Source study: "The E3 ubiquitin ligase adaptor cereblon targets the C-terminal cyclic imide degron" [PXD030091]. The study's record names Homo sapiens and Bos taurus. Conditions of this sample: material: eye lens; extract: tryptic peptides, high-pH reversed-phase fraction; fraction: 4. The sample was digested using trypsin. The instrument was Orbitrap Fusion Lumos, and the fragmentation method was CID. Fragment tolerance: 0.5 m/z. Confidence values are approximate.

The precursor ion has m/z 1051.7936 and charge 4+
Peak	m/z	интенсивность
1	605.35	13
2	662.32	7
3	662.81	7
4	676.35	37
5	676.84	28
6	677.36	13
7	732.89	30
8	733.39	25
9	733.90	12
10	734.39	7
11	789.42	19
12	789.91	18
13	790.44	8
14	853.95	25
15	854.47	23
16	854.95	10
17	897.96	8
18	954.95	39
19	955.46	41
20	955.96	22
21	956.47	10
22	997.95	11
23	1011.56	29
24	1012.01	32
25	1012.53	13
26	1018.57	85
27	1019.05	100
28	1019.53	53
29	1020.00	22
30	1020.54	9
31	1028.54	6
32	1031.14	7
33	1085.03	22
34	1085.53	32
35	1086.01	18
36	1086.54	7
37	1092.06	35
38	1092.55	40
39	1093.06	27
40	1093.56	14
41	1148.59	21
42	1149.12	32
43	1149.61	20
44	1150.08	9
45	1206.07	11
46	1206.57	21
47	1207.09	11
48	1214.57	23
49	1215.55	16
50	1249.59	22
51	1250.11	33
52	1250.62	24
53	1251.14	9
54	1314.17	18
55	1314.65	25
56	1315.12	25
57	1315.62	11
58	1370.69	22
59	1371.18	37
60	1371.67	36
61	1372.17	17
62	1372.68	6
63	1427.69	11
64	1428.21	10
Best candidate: [TMT6plex]-LFDQ[Deamidated]FFGEHLLESDLFPASTSLSPFYLRPPSFLR
Match confidence: high
Modifications: a TMT 6/10/11-plex tag on the N-terminus and deamidation on Q4
Monoisotopic mass: 4203.1560 Da
Error: -2.5 ppm
Backbone bonds with an ion: 12 of 33
Protein: Alpha-crystallin B chain (CRYAB, P02510)
Protein positions: 23-56
Protein's organism: Bos taurus
Stretches of unproven order: L1-D3, Q4-F6, P17-R34
Explained peaks: {"1019.05": "y18^2", "955.46": "b14^2", "1092.55": "y19^2", "676.35": "b9^2", "1371.18": "y24^2", "1250.11": "y22^2", "1149.12": "y20^2", "1085.53": "b7", "732.89": "b10^2", "1011.56": "b15^2 or b6-17", "853.95": "b12^2", "1314.65": "y23^2", "1214.57": "b8", "1085.03": "b16^2", "1206.57": "y21^2", "789.42": "b11^2", "1215.55": "b8 isotope", "605.35": "b3", "1427.69": "y25^2", "1028.54": "b6"}